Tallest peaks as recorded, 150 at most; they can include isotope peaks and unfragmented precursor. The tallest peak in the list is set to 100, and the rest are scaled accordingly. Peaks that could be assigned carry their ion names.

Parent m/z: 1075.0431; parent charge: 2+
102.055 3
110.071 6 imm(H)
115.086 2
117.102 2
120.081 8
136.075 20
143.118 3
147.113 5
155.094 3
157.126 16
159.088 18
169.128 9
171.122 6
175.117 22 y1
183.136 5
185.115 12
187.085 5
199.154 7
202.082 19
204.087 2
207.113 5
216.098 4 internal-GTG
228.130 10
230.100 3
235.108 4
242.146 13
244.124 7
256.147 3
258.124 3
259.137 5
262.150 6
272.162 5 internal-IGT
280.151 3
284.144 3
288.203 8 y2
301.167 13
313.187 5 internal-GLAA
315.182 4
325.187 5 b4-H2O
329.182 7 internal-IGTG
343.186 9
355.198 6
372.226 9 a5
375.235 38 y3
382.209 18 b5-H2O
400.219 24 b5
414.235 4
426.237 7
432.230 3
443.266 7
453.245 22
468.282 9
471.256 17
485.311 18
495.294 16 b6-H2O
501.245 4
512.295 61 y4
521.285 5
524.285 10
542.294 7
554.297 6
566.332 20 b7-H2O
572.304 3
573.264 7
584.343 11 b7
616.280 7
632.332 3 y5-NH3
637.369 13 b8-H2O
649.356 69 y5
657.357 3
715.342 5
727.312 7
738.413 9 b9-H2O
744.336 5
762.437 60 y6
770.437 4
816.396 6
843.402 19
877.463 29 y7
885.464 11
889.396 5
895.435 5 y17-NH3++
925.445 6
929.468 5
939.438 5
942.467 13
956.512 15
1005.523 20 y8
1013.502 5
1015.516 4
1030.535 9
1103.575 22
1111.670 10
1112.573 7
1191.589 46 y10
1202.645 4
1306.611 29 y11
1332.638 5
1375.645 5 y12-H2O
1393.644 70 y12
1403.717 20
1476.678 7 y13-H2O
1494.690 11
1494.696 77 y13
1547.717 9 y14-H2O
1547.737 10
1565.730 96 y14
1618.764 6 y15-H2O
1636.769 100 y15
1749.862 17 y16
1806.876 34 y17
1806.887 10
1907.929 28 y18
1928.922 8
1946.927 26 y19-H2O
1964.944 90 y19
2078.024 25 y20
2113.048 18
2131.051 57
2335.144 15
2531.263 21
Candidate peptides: {"AIGTGLAATSDDAQDIHHSIR": "90%"}
Modifications: none; Elemental formula: C89H145N29O33; Calculated mass: 2148.0560 Da; Precursor error: +7.3 ppm; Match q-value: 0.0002; Order not shown by the fragments: D12-A13

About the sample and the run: enzyme=trypsin.